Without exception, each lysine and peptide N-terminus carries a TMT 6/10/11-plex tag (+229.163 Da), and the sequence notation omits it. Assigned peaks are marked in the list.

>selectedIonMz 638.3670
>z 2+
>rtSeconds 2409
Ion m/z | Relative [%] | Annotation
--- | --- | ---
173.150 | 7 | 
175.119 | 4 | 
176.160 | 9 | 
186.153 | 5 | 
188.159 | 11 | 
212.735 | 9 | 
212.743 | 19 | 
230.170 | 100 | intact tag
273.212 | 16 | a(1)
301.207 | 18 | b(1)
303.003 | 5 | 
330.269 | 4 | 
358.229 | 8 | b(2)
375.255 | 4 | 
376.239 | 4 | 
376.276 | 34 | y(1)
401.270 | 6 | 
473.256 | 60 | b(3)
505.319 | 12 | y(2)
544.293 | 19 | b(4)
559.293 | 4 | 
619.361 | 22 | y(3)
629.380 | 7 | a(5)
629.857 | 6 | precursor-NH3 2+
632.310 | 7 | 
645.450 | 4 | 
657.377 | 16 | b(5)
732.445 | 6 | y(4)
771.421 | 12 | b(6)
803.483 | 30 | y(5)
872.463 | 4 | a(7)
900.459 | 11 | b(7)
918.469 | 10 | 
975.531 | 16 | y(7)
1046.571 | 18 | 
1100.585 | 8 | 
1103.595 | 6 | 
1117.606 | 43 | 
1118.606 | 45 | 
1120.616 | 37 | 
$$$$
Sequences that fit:
#1 AGDALNEK - 0.99
Modified residues: only the fixed ones | Elemental formula: C49[13C]8H96N12[15N]2O18 | Theoretical neutral mass: 1274.7236 Da | Error: -3.3 ppm | Share of listed intensity explained: 60% | Bonds covered: 7 of 7 | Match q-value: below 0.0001 | Measured neutral mass: 1274.719 Da | Order not shown by the fragments: none

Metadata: Sample origin: Equus caballus. Sample conditions: strain: Warmblood; material: gluteus medius muscle; mixed groups: myofibrillar myopathy and control horses in one TMT10 set; extract: RIPA buffer protein extract, tryptic peptides. Enzymatic digestion was performed using trypsin. Analysis was carried out on Q Exactive HF.